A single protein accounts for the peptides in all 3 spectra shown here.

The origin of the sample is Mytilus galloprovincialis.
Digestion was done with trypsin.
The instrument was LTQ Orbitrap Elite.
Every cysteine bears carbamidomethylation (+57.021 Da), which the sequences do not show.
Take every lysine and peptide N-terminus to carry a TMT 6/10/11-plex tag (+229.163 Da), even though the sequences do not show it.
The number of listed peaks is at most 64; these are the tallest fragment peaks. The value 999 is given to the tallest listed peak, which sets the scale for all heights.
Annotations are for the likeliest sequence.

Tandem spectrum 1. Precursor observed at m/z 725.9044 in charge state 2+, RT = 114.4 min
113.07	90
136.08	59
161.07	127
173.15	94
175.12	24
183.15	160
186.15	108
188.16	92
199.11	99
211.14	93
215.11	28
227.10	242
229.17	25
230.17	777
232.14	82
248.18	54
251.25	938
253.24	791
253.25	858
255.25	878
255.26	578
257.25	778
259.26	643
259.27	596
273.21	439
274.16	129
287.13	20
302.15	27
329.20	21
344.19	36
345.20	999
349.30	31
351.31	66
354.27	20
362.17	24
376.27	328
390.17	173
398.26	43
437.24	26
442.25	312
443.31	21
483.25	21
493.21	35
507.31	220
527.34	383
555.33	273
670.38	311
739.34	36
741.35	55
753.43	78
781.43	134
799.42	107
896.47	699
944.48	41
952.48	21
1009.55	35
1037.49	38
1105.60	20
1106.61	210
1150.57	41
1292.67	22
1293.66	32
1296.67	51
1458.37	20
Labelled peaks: {"376.27": "y1 +K", "507.31": "y2 +M", "670.38": "y3 +Y", "799.42": "y4 +E", "896.47": "y5 +P", "1009.55": "y6 +L", "1106.61": "y7 +P", "345.20": "b1 +D", "442.25": "b2 +P", "555.33": "b3 +L", "781.43": "b5 +PE", "944.48": "b6 +Y", "527.34": "a3", "753.43": "a5", "390.17": "internal-PEY", "437.24": "internal-PLPE", "136.08": "imm Y", "230.17": "intact tag"}
ID: DPLPEYMK [confident]

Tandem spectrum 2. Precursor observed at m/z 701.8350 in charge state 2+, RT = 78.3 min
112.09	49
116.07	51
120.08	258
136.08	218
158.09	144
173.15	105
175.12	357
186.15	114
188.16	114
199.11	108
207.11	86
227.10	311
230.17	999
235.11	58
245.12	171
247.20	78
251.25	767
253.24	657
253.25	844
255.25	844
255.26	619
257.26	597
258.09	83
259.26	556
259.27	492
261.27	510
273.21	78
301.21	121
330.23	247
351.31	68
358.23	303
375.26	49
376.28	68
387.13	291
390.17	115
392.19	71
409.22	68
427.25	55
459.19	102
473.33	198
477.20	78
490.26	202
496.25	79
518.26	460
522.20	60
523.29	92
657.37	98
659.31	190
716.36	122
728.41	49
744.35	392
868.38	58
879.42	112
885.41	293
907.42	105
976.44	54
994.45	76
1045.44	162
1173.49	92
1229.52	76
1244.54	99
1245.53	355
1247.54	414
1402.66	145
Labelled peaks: {"175.12": "y1 +R", "409.22": "y3 +FS", "496.25": "y4 +S", "659.31": "y5 +Y", "885.41": "y7 +PE", "1045.44": "y8 +C", "358.23": "b1 +Q", "518.26": "b2 +C", "744.35": "b4 +PE", "907.42": "b5 +Y", "994.45": "b6 +S", "158.09": "y1-NH3", "245.12": "y2-NH3", "392.19": "y3-NH3", "868.38": "y7-NH3", "976.44": "b6-H2O", "330.23": "a1", "490.26": "a2", "716.36": "a4", "879.42": "a5", "1402.66": "precursor", "387.13": "internal-CPE", "390.17": "internal-PEY", "477.20": "internal-PEYS", "112.09": "imm R-NH3", "120.08": "imm F", "136.08": "imm Y", "230.17": "intact tag"}
ID: QCPEYSFSR [confident]

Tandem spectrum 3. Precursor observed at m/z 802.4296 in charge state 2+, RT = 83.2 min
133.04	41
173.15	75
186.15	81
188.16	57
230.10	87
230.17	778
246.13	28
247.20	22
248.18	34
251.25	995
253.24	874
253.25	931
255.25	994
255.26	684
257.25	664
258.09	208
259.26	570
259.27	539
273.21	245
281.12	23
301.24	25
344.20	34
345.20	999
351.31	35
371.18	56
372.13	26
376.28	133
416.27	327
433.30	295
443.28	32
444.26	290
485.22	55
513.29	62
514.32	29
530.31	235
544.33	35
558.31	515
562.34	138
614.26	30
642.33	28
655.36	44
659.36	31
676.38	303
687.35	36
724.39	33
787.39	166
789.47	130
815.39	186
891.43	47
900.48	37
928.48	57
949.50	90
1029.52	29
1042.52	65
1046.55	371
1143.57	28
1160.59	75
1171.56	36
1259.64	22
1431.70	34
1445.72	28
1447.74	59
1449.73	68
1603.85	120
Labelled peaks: {"376.28": "y1 +K", "433.30": "y2 +G", "562.34": "y3 +E", "676.38": "y4 +N", "789.47": "y5 +I", "949.50": "y6 +C", "1046.55": "y7 +P", "1160.59": "y8 +N", "345.20": "b1 +D", "444.26": "b2 +V", "558.31": "b3 +N", "655.36": "b4 +P", "815.39": "b5 +C", "928.48": "b6 +I", "1042.52": "b7 +N", "1171.56": "b8 +E", "544.33": "y3-H2O", "659.36": "y4-NH3", "1029.52": "y7-NH3", "1143.57": "y8-NH3", "416.27": "a2", "530.31": "a3", "787.39": "a5", "900.48": "a6", "1603.85": "precursor", "371.18": "internal-PCI", "372.13": "internal-NPC", "485.22": "internal-NPCI", "614.26": "internal-PCINE", "133.04": "imm C(cam)", "230.17": "intact tag"}
ID: DVNPCINEGK [confident]

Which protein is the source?
Uncharacterized protein (MGAL_10B058600, A0A8B6F3H4).